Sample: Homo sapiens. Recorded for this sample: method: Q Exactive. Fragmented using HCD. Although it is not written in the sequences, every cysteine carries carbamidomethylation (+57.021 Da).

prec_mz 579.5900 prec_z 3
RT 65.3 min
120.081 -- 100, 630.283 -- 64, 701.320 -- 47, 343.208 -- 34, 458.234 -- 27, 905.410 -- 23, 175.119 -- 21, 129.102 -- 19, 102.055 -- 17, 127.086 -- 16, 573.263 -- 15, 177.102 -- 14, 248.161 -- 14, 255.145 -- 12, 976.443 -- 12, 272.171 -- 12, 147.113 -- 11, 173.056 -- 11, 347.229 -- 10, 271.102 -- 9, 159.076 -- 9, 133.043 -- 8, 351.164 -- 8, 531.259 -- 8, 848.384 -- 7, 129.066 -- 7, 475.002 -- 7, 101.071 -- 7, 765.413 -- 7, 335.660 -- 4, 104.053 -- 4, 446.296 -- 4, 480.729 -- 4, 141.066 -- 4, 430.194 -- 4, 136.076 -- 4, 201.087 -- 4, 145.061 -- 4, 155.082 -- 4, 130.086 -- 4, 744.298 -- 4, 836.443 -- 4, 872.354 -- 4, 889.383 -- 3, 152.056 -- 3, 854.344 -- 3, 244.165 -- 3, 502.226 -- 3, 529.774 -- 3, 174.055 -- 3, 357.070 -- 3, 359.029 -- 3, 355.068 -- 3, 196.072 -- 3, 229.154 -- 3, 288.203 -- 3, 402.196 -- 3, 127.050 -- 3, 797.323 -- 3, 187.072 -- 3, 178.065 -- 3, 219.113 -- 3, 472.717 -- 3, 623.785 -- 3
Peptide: (carb)-N(deam)GSGLCKAGFAGDDAPR - 80%; else N(deam)GSGLCK(carb)AGFAGDDAPR - 15%
These differ only in where the modification sits.
Observed mass: 1735.748 Da
Peak annotations (top candidate): F immonium (120.08), y6 (630.28), y7 (701.32), y3 (343.21), y4 (458.23), y9 (905.41), y1 (175.12), y5 (573.26), y2-NH3 (255.15), y10 (976.44), y2 (272.17), internal GD (173.06), internal DA-CO (159.08), C(cam) immonium (133.04), y7++ (351.16), y8 (848.38), internal AG (129.07), internal AG-CO (101.07), internal GS (145.06), b7-NH3 (744.30), b9-NH3 (872.35), b9 (889.38), internal GS-H2O (127.05), internal DA (187.07), internal FA (219.11), y12-H2O++ (623.79)